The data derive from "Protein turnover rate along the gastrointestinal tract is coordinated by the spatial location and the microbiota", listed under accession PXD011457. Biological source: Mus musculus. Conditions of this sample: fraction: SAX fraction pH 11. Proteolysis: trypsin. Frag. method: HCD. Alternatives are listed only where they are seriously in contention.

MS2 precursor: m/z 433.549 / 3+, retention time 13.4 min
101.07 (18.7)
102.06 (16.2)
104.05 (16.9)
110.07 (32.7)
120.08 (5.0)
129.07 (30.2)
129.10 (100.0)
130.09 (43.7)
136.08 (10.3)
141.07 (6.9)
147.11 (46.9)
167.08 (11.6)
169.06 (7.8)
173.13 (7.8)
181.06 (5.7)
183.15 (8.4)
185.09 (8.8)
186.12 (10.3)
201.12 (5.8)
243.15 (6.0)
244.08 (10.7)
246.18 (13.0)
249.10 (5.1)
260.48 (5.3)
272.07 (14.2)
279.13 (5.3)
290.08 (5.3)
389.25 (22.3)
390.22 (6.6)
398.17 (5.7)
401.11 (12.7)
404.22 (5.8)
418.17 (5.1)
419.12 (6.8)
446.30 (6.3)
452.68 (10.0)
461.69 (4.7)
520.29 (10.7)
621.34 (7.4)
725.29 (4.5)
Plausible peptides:
1. QGTEHDGQSLVK (prob. 0.90)
Calculated monoisotopic mass: 1297.6262 Da
Intensity explained: 54%
Bond coverage: 4 of 11
Source protein: Protein ITPRID2 (Itprid2, Q922B9)
Organism: Mus musculus
Order not shown by the fragments: Q1-G7, S9-L10
Fragment assignments: 129.10: y1-H2O+ | 147.11: y1+ | 130.09: y1-NH3+ | 110.07: immonium H | 101.07: a1+ | 102.06: immonium E | 246.18: y2+ | 169.06: b2-NH3+ | 446.30: y4+ | 398.17: b4-H2O+ | 418.17: b8-H2O++ | 461.69: b9-H2O++ | 725.29: b7+
Probably co-isolated: EC[Carbamidomethyl]EMQTMGGKK (3+), giving 290.08: b2+ | 389.25: y4+ | 419.12: b3+ | 520.29: y5+ | 621.34: y6+